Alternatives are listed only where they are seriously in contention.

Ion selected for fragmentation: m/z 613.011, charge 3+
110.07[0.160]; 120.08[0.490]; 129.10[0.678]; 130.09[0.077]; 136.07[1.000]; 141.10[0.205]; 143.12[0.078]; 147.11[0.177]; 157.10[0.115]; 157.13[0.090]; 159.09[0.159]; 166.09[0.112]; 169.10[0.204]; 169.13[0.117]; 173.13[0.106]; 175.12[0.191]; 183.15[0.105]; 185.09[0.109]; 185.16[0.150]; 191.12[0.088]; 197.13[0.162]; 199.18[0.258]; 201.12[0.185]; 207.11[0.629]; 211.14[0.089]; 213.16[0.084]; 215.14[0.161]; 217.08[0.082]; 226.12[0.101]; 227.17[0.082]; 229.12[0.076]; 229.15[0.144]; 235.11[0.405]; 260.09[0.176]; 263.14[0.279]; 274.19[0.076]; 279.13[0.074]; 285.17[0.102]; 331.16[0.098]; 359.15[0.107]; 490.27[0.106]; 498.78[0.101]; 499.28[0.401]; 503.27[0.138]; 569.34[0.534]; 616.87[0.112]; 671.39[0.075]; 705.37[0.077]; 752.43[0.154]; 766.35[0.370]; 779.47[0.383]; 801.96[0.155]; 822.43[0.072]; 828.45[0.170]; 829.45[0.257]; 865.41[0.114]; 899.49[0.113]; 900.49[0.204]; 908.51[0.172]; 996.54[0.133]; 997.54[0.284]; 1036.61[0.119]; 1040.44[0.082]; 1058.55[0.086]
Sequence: AYVGVDPVKEPIPVRPT
Estimated confidence: 0.99
Modifications: none
Formula: C85H137N21O24
Backbone bonds with an ion: 7 of 16
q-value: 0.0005
Stretches of unproven order: A1-Y2, G4-D6, P7-V8, P11-I12, P13-T17
Fragment annotation:
mz,ion
136.07,immonium Y
207.11,a2
235.11,b2
285.17,y5++
569.34,y5
616.87,y11++
752.43,y14++
779.47,y7
801.96,y15++
908.51,y8
1036.61,y9
1058.55,b10

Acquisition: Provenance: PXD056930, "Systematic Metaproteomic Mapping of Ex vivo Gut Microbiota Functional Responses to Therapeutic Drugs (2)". Conditions of this sample: organism: human gut metagenome; material: feces (ex vivo cultured gut microbiota). The digestion used trypsin. Fragmentation: HCD; instrument: Orbitrap Exploris 480.